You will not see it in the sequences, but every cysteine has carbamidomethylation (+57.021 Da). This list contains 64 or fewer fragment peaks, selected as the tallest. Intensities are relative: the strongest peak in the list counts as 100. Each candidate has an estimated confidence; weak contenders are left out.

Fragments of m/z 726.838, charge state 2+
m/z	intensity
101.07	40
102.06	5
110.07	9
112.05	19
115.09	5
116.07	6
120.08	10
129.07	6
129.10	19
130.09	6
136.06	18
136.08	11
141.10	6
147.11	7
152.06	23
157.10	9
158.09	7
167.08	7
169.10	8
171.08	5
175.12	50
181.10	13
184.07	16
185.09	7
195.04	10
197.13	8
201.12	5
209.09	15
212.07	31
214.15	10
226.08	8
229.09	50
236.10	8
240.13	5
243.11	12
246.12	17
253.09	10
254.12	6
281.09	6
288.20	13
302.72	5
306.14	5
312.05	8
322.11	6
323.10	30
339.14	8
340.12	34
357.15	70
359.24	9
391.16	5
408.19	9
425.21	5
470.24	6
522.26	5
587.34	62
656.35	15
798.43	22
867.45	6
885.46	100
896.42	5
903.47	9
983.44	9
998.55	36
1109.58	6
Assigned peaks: 175.12 y1 | 288.20 y2 | 359.24 y3 | 587.34 y5 | 983.44 y9 | 229.09 b2 | 357.15 b3 | 470.24 b4 | 158.09 y1-NH3 | 656.35 y6-H3PO4 | 798.43 y8-H3PO4 | 885.46 y9-H3PO4 | 998.55 y10-H3PO4 | 212.07 b2-NH3 | 339.14 b3-H2O | 340.12 b3-NH3 | 201.12 internal IS | 243.11 internal NQ | 101.07 imm. Q
Peptide: NNQISAAS[+79.9663]PMALR
How sure: confident, 99%
Modifications: phosphorylation on S8
Formula: C56H98N19O22PS
Monoisotopic mass: 1451.6592 Da
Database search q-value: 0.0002
Source protein: Mediator of RNA polymerase II transcription subunit 13 (NCU03962, Q7RZA6)
Protein positions: 453-465
Taxon: Neurospora crassa
Measured neutral mass: 1451.661 Da
Residues the ladder does not order: S5-S8, P9-M10

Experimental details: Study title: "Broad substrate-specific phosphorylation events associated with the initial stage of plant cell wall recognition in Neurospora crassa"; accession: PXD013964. Material from Neurospora crassa was analysed. Sample details: strain: FGSC 2489; genotype: wild type; medium: Vogel's salts, pre-grown on 2% sucrose; treatment: D-xylose; dose: 2 mM; time: 2 minute; extract: IMAC phosphopeptide enrichment. Digested with trypsin. Spectra were acquired on Q Exactive.